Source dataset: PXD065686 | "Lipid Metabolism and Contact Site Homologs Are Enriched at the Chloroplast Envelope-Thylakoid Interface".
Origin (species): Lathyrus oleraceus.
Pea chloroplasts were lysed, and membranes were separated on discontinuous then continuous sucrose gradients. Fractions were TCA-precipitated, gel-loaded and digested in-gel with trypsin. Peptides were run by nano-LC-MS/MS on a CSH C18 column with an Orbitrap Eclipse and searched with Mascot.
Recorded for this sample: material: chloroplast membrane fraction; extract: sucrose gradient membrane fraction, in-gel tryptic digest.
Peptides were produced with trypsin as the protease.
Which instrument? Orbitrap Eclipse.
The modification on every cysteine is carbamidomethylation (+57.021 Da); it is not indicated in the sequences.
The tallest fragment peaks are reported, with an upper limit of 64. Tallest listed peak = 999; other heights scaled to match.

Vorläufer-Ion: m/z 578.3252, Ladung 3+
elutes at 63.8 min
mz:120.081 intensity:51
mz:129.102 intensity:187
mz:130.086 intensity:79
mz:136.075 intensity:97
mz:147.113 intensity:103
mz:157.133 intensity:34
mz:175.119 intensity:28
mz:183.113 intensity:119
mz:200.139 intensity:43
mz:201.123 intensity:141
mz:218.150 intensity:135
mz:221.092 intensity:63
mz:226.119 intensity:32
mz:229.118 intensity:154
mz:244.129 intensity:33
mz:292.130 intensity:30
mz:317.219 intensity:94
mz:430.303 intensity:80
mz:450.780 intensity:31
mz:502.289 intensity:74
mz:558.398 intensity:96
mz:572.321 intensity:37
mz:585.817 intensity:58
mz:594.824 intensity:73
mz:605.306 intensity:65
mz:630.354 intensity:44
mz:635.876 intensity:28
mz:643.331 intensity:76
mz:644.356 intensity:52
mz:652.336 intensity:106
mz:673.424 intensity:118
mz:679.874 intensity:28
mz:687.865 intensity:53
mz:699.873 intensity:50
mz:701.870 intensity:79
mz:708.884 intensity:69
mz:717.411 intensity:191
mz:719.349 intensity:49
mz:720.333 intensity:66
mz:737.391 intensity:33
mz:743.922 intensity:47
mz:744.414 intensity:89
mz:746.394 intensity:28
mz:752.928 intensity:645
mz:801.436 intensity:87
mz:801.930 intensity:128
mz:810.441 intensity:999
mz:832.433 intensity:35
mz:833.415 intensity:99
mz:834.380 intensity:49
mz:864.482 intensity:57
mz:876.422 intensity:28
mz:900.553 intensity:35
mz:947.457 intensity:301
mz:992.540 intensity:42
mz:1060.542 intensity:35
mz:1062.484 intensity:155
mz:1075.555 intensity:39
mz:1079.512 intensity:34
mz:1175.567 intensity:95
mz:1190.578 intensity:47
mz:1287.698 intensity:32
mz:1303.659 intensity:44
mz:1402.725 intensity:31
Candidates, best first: {"LDAYRVDNLDKLVAK": "high, 99%"}
Modifications: none
Molecular formula: C77H129N21O24
Precursor error: +1.1 ppm
Cleavages seen: 12 of 14
Protein: Translocase of chloroplast 34 (TOC34, Q41009)
Organism: Pisum sativum
Measured neutral mass: 1731.954 Da
Peak identities:
129.102: y1-H2O
130.086: y1-NH3
136.075: immonium Y
147.113: y1
200.139: y2-H2O
201.123: a2
218.150: y2
229.118: b2
244.129: int(DK)
317.219: y3
430.303: y4
450.780: y8++
502.289: y13+++
558.398: y5
572.321: precursor-H2O+++
635.876: y11++
643.331: b11-H2O++
652.336: b11++
673.424: y6
699.873: b12-H2O++
708.884: b12++
717.411: y12++
743.922: y13-H2O++
744.414: y13-NH3++
752.928: y13++
801.436: y14-H2O++
801.930: y14-NH3++
810.441: y14++
833.415: b7
900.553: y8
947.457: b8
1060.542: b9
1175.567: b10
1303.659: b11